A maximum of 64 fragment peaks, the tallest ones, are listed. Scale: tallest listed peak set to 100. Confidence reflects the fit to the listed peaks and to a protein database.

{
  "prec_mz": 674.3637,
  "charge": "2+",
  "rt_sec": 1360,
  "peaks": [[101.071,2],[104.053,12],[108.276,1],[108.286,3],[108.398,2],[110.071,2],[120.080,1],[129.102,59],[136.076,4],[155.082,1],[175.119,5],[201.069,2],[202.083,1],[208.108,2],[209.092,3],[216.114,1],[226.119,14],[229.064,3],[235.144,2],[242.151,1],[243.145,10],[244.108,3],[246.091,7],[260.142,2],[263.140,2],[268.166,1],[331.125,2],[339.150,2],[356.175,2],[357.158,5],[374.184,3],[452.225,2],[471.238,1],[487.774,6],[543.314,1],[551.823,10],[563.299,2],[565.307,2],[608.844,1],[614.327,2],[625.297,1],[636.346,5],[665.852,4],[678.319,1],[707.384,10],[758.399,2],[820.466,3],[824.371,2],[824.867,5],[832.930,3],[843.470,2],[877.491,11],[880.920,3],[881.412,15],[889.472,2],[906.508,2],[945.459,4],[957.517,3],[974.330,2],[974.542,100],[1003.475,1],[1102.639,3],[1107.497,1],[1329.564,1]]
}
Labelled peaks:
* 175.119 = y1 +R
* 452.225 = y3 +NY
* 565.307 = y4 +L
* 636.346 = y5 +A
* 707.384 = y6 +A
* 820.466 = y7 +L
* 877.491 = y8 +G
* 974.542 = y9 +P
* 487.774 = y9²⁺
* 1102.639 = y10 +K
* 551.823 = y10²⁺
* 608.844 = y11²⁺ +N
* 246.091 = b2 +MN
* 374.184 = b3 +K
* 471.238 = b4 +P
* 957.517 = y9-NH3
* 543.314 = y10-NH3²⁺
* 229.064 = b2-NH3
* 356.175 = b3-H2O
* 357.158 = b3-NH3
* 665.852 = precursor-NH3²⁺
* 155.082 = int PG
* 242.151 = int GLA
* 243.145 = int NK
* 268.166 = int PGL
* 104.053 = Imm-M
* 136.076 = Imm-Y
Assignment: MNKPGLAALNYR
Confidence: 0.99
Modified residues: none; Molecular formula: C59H98N18O16S; Matched intensity: 58%; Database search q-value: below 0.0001; From protein: TPR repeat-containing protein (Amuc_1776, B2UMN8); Taxon: Akkermansia muciniphila

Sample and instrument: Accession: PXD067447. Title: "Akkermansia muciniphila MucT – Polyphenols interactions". organism=Akkermansia muciniphila ATCC BAA-835. Digest: trypsin. These are HCD spectra acquired on Orbitrap Exploris 480.